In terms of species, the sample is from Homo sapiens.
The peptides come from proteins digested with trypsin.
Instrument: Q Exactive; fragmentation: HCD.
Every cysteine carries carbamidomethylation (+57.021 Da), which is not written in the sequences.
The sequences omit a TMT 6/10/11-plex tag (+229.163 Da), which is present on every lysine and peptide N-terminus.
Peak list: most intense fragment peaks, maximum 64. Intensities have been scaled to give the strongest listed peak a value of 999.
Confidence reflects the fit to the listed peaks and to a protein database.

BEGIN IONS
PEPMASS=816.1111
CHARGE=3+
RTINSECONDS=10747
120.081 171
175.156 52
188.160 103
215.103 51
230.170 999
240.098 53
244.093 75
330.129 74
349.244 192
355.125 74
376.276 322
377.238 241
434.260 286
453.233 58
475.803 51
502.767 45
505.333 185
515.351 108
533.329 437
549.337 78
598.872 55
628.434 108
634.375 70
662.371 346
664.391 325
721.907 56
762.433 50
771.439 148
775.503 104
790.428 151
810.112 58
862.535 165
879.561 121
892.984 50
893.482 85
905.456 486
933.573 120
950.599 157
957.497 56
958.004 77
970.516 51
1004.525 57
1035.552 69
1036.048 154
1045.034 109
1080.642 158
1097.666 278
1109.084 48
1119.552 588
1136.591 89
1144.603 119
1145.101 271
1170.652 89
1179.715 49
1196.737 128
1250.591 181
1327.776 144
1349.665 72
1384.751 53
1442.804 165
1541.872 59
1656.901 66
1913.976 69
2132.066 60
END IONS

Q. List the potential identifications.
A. FGVEQDVDMVFASFIRK
Estimated confidence: 99%

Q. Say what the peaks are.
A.
mz,ion
376.276,y(1)
879.561,y(5)
950.599,y(6)
475.803,y(6)++
1097.666,y(7)
549.337,y(7)++
1196.737,y(8)
598.872,y(8)++
1327.776,y(9)
664.391,y(9)++
1442.804,y(10)
721.907,y(10)++
1541.872,y(11)
771.439,y(11)++
1656.901,y(12)
892.984,y(13)++
957.497,y(14)++
1035.552,y(16)++
377.238,b(1)
434.260,b(2)
533.329,b(3)
662.371,b(4)
790.428,b(5)
905.456,b(6)
1004.525,b(7)
1119.552,b(8)
1250.591,b(9)
1349.665,b(10)
515.351,y(2)-NH3
628.434,y(3)-NH3
775.503,y(4)-NH3
862.535,y(5)-NH3
933.573,y(6)-NH3
1080.642,y(7)-NH3
1179.715,y(8)-NH3
762.433,y(11)-H2O++
349.244,a(1)
505.333,a(3)
634.375,a(4)
810.112,prec-H2O+++
215.103,int(DV)
244.093,int(QD)
330.129,int(DVD)
120.081,immonium F
230.170,cleaved tag
893.482,y(13)++ iso1
958.004,y(14)++ iso1
1036.048,y(16)++ iso1

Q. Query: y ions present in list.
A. y1, y5, y6, y7, y8, y9, y10, y11, y12, y13, y14 and y16.

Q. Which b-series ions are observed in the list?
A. b1, b2, b3, b4, b5, b6, b7, b8, b9 and b10.